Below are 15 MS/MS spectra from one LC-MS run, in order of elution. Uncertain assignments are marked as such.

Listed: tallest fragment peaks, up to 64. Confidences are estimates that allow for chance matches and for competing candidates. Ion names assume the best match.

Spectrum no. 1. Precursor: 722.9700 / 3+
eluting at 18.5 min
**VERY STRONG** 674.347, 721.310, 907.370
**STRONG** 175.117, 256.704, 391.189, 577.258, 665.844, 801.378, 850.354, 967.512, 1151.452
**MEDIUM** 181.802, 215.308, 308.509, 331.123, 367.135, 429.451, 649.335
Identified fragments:
- y1 +R, 175.117
- y3 +SE, 391.189
- y5 +GE, 577.258
- y7 +GS, 721.310
- y8 +E, 850.354
- y9 +G, 907.370
- y11 +DE, 1151.452
- b8, 801.378
- internal SQD, 331.123
Match: KGDVEGSQSQDEGEGSGESER
Reliability: very likely, 90%
Modifications: none; Residues the ladder does not order: K1-Q8, S9-Q10, D11-E12, G15-S16, G17-E18, S19-E20

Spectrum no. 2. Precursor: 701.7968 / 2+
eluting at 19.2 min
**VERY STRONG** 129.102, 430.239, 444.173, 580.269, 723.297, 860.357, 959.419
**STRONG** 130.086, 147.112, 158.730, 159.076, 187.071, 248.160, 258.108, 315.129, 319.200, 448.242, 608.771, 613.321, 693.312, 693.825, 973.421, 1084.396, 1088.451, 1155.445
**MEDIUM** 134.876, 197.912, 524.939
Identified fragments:
- y1 +K, 147.112
- y2 +T, 248.160
- y3 +A, 319.200
- y4 +E, 448.242
- y6 +C[Carbamidomethyl]D, 723.297
- y7 +H, 860.357
- y8 +V, 959.419
- y9 +E, 1088.451
- y10^2 +Q, 608.771
- b2 +DA, 187.071
- b3 +Q, 315.129
- b4 +E, 444.173
- b9, 1084.396
- b10 +A, 1155.445
- y1-H2O, 129.102
- y1-NH3, 130.086
- a2, 159.076
- internal QE, 258.108
Match: DAQEVHC[Carbamidomethyl]DEATK
Reliability: near certain, 99%
Modifications: carbamidomethylation on C7; Residues the ladder does not order: D1-A2, C7-D8

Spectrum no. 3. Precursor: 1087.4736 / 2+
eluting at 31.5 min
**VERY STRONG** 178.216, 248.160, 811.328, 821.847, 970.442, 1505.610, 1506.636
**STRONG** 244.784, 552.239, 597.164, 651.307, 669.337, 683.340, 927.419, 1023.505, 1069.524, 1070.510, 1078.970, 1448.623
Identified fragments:
- y2 +TK, 248.160
- y6, 651.307
- y7 +C[Carbamidomethyl], 811.328
- y14, 1448.623
- y15 +G, 1505.610
- y16^2 +H, 821.847
- y19^2 +SPL, 970.442
- b6, 669.337
- b10, 927.419
- prec-NH3^2, 1078.970
Match: AYSPLHGGSGSYSVC[Carbamidomethyl]SNSDTK
Reliability: very likely, 90%
Modifications: carbamidomethylation on C15; Residues the ladder does not order: A1-Y2, S3-L5, G8-G10, S11-V14, S16-D19, T20-K21

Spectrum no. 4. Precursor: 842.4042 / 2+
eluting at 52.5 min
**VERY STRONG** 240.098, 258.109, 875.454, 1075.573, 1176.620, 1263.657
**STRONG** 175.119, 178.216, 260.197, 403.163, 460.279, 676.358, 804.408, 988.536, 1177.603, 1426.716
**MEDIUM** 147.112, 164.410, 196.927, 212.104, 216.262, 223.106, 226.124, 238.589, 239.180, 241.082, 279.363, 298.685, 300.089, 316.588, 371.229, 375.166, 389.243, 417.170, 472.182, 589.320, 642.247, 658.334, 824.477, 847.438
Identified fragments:
- y1 +K, 147.112
- y2 +L, 260.197
- y3 +E, 389.243
- y4 +A, 460.279
- y5 +E, 589.320
- y6 +S, 676.358
- y7 +Q, 804.408
- y8 +A, 875.454
- y9 +L, 988.536
- y10 +S, 1075.573
- y11 +T, 1176.620
- y12 +S, 1263.657
- y13 +Y, 1426.716
- b2 +EQ, 258.109
- y3-H2O, 371.229
- y6-H2O, 658.334
- b2-H2O, 240.098
- b2-NH3, 241.082
- b3-H2O, 403.163
Match: EQYSTSLAQSEAELK
Reliability: near certain, 99%
Modifications: none; Residues the ladder does not order: E1-Q2

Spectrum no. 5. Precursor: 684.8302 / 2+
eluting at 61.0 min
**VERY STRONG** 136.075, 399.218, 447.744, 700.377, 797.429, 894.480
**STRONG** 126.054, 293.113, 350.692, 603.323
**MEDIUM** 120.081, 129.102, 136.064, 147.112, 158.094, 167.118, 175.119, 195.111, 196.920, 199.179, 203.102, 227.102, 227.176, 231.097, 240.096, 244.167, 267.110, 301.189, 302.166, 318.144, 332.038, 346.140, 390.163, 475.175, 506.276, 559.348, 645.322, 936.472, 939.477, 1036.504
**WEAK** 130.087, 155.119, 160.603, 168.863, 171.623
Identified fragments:
- y1 +R, 175.119
- y4 +PAY, 506.276
- y5 +P, 603.323
- y6 +P, 700.377
- y6^2, 350.692
- y7 +P, 797.429
- y7^2, 399.218
- y8 +P, 894.480
- y8^2, 447.744
- b3 +[Gln->pyro-Glu]-QAY, 346.140
- y1-NH3, 158.094
- a3, 318.144
- internal PP-CO, 167.118
- internal PP, 195.111
- internal EP, 227.102
- internal YE, 293.113
- internal YEP, 390.163
- Imm-Y, 136.075
Match: [Gln->pyro-Glu]-QAYEPPPPPAYR
Reliability: near certain, 99%
Modifications: cyclisation to pyroglutamate on the N-terminus; Residues the ladder does not order: Q1-Y3, P9-Y11

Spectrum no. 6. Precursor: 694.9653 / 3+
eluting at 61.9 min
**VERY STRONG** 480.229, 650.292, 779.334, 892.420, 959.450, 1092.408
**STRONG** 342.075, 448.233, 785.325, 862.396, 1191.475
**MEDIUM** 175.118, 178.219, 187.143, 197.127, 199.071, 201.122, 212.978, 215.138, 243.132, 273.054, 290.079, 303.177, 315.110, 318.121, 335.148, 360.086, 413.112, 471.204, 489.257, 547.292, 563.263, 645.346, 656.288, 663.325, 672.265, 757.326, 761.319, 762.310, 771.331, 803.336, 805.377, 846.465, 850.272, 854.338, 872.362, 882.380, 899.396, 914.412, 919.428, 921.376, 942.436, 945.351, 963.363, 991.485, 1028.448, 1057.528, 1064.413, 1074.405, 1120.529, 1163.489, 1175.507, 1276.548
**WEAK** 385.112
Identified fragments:
- y1 +R, 175.118
- y2 +C[Carbamidomethyl], 335.148
- y3 +L, 448.233
- y4 +D, 563.263
- y5 +S, 650.292
- y6 +E, 779.334
- y7 +L, 892.420
- y8 +V, 991.485
- y9 +E, 1120.529
- b2 +EL, 243.132
- b6, 803.336
- b7 +C[Carbamidomethyl], 963.363
- b8 +E, 1092.408
- b9 +V, 1191.475
- y2-NH3, 318.121
- y6-H2O, 761.319
- y6-NH3, 762.310
- b5-H2O, 656.288
- b6-H2O, 785.325
- b7-H2O, 945.351
- b8-H2O, 1074.405
- a2, 215.138
- a8, 1064.413
- internal EC[Carbamidomethyl], 290.079
Match: ELC[Carbamidomethyl]RDEC[Carbamidomethyl]EVLESDLC[Carbamidomethyl]R
Reliability: near certain, 99%
Modifications: carbamidomethylation on C3, carbamidomethylation on C7 and carbamidomethylation on C15; Residues the ladder does not order: E1-L2, C3-E6

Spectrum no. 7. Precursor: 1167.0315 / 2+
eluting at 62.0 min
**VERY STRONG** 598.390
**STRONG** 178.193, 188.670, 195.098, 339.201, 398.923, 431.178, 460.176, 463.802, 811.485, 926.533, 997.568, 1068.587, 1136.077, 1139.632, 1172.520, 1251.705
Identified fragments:
- y5, 598.390
- y8 +AQE, 926.533
- y9 +A, 997.568
- y10 +A, 1068.587
- y11 +A, 1139.632
- b4, 431.178
- internal PLQ, 339.201
Match: SDVEESDSSEEAAAAQEPLQLK
Reliability: very likely, 90%
Modifications: none; Residues the ladder does not order: S1-E4, E5-E11, A15-E17, P18-K22

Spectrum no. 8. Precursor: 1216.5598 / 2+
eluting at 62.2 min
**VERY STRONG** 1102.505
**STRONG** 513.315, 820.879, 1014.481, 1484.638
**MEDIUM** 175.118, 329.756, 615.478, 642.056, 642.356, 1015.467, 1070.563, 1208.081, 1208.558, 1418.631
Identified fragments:
- y1 +R, 175.118
- y5, 513.315
- y6 +E, 642.356
- y9 +ENE, 1014.481
- y13, 1484.638
- y14^2 +R, 820.879
- y19^2, 1102.505
- b12, 1418.631
Match: LDLSAYERPEEDENEEAPVAR
Reliability: very likely, 90%
Modifications: none; Residues the ladder does not order: L1-D2, L3-E7, P9-D12, E13-E15, A17-A20

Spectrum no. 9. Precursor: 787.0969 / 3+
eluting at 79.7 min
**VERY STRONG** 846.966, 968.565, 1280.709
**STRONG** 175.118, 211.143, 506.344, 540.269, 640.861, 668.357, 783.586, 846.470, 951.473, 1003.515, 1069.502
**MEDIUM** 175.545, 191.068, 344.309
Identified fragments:
- y1 +R, 175.118
- y8, 968.565
- y11 +PSQ, 1280.709
- y11^2, 640.861
- y15^2, 846.470
- b6, 668.357
- b9 +PGE, 951.473
- b4-NH3^2, 211.143
- y15^2+i, 846.966
Match: KPLVDDPGEKPSQPIEVLLER
Reliability: very likely, 90%
Modifications: none; Residues the ladder does not order: K1-D6, P7-E9, P11-Q13, P14-E20

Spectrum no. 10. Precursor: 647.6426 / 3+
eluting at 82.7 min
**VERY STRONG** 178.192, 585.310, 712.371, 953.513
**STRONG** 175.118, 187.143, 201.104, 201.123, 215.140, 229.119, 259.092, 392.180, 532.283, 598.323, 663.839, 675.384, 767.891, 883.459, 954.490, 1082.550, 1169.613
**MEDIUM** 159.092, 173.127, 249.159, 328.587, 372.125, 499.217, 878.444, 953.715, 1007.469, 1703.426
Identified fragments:
- y1 +R, 175.118
- y7, 883.459
- y8 +A, 954.490
- y9 +Q, 1082.550
- y10^2 +L, 598.323
- y11^2 +M, 663.839
- y12^2 +P, 712.371
- b2 +EE, 259.092
- y13-NH3^2, 767.891
- b3-H2O, 372.125
Match: EEMQPMLQAHLDELTR
Reliability: near certain, 99%
Modifications: none; Residues the ladder does not order: M3-Q4, H10-T15

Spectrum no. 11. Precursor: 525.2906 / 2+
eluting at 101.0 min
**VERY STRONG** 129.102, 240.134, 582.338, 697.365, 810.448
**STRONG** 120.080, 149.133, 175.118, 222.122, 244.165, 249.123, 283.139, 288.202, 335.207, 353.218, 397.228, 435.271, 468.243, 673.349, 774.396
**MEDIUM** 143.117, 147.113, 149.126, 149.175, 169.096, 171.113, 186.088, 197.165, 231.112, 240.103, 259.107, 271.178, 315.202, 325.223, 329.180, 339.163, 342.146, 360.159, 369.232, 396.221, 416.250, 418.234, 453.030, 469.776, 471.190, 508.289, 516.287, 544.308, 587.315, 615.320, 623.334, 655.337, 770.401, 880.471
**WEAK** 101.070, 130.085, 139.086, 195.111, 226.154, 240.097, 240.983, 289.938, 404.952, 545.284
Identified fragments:
- y1 +R, 175.118
- y2 +I, 288.202
- y3 +F, 435.271
- y4 +F, 582.338
- y5 +D, 697.365
- y6 +L, 810.448
- y7^2 +K, 469.776
- b2 +[Gln->pyro-Glu]-QK, 240.134
- b3 +L, 353.218
- b4 +D, 468.243
- y2-NH3, 271.178
- b2-H2O, 222.122
- b3-H2O, 335.207
- a3, 325.223
- prec-H2O^2, 516.287
- Imm-Q, 101.070
- Imm-F, 120.080
Match: [Gln->pyro-Glu]-QKLDFFIR
Reliability: near certain, 99%
Modifications: cyclisation to pyroglutamate on the N-terminus; Residues the ladder does not order: none

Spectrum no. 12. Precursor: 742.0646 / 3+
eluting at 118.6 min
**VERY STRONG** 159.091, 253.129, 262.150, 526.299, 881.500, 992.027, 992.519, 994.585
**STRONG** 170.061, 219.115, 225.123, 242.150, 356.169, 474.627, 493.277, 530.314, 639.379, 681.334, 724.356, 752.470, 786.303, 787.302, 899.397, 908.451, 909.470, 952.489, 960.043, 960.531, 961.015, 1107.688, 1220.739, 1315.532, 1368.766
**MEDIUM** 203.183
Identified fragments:
- y4, 526.299
- y5 +L, 639.379
- y6 +I, 752.470
- y7 +E, 881.500
- y8 +L, 994.585
- y9 +L, 1107.688
- y10 +L, 1220.739
- y16^2, 992.027
- b2 +IQ, 242.150
- b2-NH3, 225.123
- b15-H2O^2, 909.470
- internal EILH, 493.277
Match: IQDEENKM[Oxidation]LLLEILHEIK
Reliability: very likely, 90%
Modifications: oxidation on M8; Residues the ladder does not order: I1-Q2, D3-M8, H15-K18
Likely co-fragmented peptide: AHFPLDVQWNDLDYMDSR/3 at m/z 741.33, with y2 262.150, b3 356.169, b6 681.334, y6 786.303, y7 899.397

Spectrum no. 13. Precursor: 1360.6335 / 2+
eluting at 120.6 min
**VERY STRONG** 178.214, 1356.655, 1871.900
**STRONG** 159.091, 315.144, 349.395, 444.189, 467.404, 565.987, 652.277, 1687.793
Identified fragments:
- y13, 1356.655
- y16 +PAY, 1687.793
- y18 +PS, 1871.900
- b2 +WQ, 315.144
- b3 +E, 444.189
- Imm-W, 159.091
Match: WQELEYPSPAYPAFAC[Carbamidomethyl]GSGYVISK
Reliability: toss-up, 60%

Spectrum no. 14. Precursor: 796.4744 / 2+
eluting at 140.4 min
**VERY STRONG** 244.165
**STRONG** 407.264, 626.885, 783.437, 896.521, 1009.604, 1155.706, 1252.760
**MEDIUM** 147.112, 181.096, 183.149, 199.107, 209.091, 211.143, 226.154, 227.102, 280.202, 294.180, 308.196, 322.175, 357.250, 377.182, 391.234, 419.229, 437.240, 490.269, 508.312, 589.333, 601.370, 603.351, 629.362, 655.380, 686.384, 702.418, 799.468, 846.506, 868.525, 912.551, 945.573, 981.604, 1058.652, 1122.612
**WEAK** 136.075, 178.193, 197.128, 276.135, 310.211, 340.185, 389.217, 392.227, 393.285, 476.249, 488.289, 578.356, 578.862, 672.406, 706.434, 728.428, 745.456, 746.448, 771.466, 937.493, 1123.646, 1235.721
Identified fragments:
- y1 +K, 147.112
- y2 +P, 244.165
- y3 +I, 357.250
- y6 +FQL, 745.456
- y7 +T, 846.506
- y8 +V, 945.573
- y9 +I, 1058.652
- y10 +P, 1155.706
- y10^2, 578.356
- y11 +P, 1252.760
- y11^2, 626.885
- b2 +EP, 227.102
- b3 +L, 340.185
- b4 +P, 437.240
- b7 +PIV, 746.448
- b10 +TFQ, 1122.612
- b11 +L, 1235.721
- y2-H2O, 226.154
- b2-H2O, 209.091
- b3-H2O, 322.175
- b4-H2O, 419.229
- b6-H2O, 629.362
- b7-H2O, 728.428
- a2, 199.107
- internal PL-CO, 183.149
- internal PL, 211.143
- internal FQ, 276.135
- internal PLP, 308.196
- internal PIV, 310.211
- internal TFQ, 377.182
- internal FQL, 389.217
- internal PPIV, 407.264
- internal VTFQ, 476.249
- internal PPIVT, 508.312
- internal PPIVTF, 655.380
- internal PIVTFQ, 686.384
- y10^2+i, 578.862
Match: EPLPPIVTFQLIPK
Reliability: near certain, 99%
Modifications: none; Residues the ladder does not order: E1-P2, F9-Q10

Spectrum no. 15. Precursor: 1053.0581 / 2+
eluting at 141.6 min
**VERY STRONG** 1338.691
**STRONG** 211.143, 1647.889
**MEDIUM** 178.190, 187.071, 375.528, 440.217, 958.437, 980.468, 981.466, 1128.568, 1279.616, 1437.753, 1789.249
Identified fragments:
- y8, 958.437
- y10 +GI, 1128.568
- y12 +PL, 1338.691
- y13 +V, 1437.753
- y15 +PI, 1647.889
- b5-H2O, 440.217
- internal GE, 187.071
- internal PI, 211.143
Match: GIGETPIVPLGISYIDDFAK
Reliability: likely, 75%
Next best: GIGETPIVPLGLSYIDDFAK [long shot, 10%]

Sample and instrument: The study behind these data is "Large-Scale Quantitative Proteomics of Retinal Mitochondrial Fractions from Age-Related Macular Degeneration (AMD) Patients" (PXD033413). The sample under study is from Homo sapiens. Conditions of this sample: material: retinal pigment epithelium, organelle-enriched fraction; clinical group: early AMD (Minnesota Grading System stage 2). Proteins were cut into peptides with trypsin. Source instrument: Orbitrap Fusion Lumos.